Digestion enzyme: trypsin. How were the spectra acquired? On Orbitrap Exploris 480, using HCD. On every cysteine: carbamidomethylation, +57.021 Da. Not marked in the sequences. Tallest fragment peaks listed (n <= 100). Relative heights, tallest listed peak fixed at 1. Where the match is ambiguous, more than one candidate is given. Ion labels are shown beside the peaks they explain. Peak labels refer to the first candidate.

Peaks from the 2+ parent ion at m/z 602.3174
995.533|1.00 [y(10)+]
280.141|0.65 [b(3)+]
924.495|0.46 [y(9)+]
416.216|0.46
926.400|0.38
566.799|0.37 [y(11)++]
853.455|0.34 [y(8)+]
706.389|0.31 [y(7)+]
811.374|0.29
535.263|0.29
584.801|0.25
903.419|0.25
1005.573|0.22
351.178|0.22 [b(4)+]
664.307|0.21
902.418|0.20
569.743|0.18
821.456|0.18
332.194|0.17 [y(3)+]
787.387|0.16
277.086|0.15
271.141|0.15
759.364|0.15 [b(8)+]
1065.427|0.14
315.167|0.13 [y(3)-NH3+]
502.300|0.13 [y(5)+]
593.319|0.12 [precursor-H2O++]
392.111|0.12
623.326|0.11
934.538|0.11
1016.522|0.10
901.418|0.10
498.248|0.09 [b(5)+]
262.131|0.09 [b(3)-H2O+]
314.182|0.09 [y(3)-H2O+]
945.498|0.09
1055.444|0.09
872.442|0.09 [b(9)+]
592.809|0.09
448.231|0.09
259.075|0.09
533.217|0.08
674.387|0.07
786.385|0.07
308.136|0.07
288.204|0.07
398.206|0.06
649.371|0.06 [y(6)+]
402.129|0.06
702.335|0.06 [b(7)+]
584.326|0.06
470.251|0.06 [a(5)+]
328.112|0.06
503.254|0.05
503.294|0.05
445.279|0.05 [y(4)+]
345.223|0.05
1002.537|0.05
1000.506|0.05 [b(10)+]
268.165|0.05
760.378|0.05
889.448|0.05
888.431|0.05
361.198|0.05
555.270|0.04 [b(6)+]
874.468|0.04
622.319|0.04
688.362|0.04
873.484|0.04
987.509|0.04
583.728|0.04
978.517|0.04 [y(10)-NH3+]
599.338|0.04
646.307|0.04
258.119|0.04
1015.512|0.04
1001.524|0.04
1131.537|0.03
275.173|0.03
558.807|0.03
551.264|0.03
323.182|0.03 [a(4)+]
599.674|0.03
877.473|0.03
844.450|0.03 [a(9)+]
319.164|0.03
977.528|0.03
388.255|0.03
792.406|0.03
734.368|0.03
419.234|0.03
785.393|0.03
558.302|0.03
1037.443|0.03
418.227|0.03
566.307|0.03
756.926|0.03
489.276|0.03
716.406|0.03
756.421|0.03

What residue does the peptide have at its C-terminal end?
The residue is lysine (K).

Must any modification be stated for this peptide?
Negative.

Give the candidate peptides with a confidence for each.
AHAAFGFGLQGK (0.99)
Further peaks fit a co-eluting peptide: M[+15.9949]EDFESSWR, charge 2, m/z 601.74; its peaks: b(2)+ 277.086, y(2)+ 361.198, b(3)+ 392.111, y(3)+ 448.231, y(4)+ 535.263, y(5)+ 664.307, y(6)+ 811.374, y(7)+ 926.400, y(8)+ 1055.444